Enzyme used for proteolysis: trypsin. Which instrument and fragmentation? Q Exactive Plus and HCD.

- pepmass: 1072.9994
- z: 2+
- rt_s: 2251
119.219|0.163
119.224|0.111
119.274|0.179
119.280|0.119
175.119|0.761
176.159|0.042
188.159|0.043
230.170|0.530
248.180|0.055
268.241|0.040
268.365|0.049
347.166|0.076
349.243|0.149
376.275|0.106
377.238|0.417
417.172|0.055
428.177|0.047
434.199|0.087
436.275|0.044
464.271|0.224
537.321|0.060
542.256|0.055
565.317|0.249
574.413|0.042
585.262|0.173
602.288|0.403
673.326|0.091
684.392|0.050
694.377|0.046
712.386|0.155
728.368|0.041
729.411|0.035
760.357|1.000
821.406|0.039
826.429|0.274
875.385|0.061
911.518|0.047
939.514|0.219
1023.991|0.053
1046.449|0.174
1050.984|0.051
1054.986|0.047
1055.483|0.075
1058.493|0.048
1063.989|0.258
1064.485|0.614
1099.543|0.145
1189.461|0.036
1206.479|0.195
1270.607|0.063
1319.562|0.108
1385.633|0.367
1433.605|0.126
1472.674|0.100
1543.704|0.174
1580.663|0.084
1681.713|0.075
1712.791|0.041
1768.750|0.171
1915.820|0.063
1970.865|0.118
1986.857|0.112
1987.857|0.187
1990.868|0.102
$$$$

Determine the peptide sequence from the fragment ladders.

At charge 2+, a precursor m/z of 1072.9994 gives a neutral mass of 2143.984 Da.

Reading from the C-terminal end, the y series starts at water plus a proton (19.018):
y1 175.119: +156.101 = R
y3 347.166: +172.047 = a gap that could be D + G
y4 434.199: +87.033 = S
y6 602.288: +168.089 = a gap that could be A + P
y7 673.326: +71.038 = A
y8 760.357: +87.031 = S
y9 875.385: +115.028 = D
y11 1046.449: +171.064 = a gap that could be G + N
y12 1206.479: +160.030 = C(+57.02)
y13 1319.562: +113.083 = L/I
y14 1433.605: +114.043 = N
y15 1580.663: +147.058 = F
y16 1681.713: +101.050 = T
y17 1768.750: +87.037 = S
Mass difference, last y ion to MH+: 376.24 = F with the terminal +229.16

b ions: N-terminus first, starting mass one proton (1.007):
b1 377.238: +376.231 = F with the terminal +229.16
b2 464.271: +87.033 = S
b3 565.317: +101.046 = T
b4 712.386: +147.069 = F
b5 826.429: +114.043 = N
b6 939.514: +113.085 = L/I
b7 1099.543: +160.029 = C(+57.02)
b9 1270.607: +171.064 = a gap that could be G + N
b10 1385.633: +115.026 = D
b11 1472.674: +87.041 = S
b12 1543.704: +71.030 = A
b? 1970.865: +427.161 = a gap of unknown composition
What remains between the final b ion and the whole peptide (MH+, less water)? 156.12 = R

These singly charged ions give only part of the sequence: [TMT6plex]-FSTFNLC[Carbamidomethyl][171.064]DSA[168.089]S[172.047]R. I and L are not distinguished.

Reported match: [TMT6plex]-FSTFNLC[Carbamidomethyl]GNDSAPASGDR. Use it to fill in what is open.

- GN: calculated 171.064, observed 171.064
- PA: calculated 168.090, observed 168.089
- GD: calculated 172.048, observed 172.047
Calculated mass 2143.980 Da; observed 2143.984 Da.

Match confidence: almost certain, 99%
Matched peaks: [(175.119, "y1"), (230.170, "whole tag"), (347.166, "y3"), (349.243, "a1"), (377.238, "b1"), (417.172, "y4-NH3"), (428.177, "int PASGD"), (434.199, "y4"), (436.275, "a2"), (464.271, "b2"), (537.321, "a3"), (565.317, "b3"), (585.262, "y6-NH3"), (602.288, "y6"), (673.326, "y7"), (684.392, "a4"), (694.377, "b4-H2O"), (712.386, "b4"), (760.357, "y8"), (826.429, "b5"), (875.385, "y9"), (911.518, "a6"), (939.514, "b6"), (1046.449, "y11"), (1063.989, "parent-H2O 2+"), (1064.485, "parent-NH3 2+"), (1099.543, "b7"), (1189.461, "y12-NH3"), (1206.479, "y12"), (1270.607, "b9"), (1319.562, "y13"), (1385.633, "b10"), (1433.605, "y14"), (1472.674, "b11"), (1543.704, "b12"), (1580.663, "y15"), (1681.713, "y16"), (1768.750, "y17"), (1970.865, "b17")]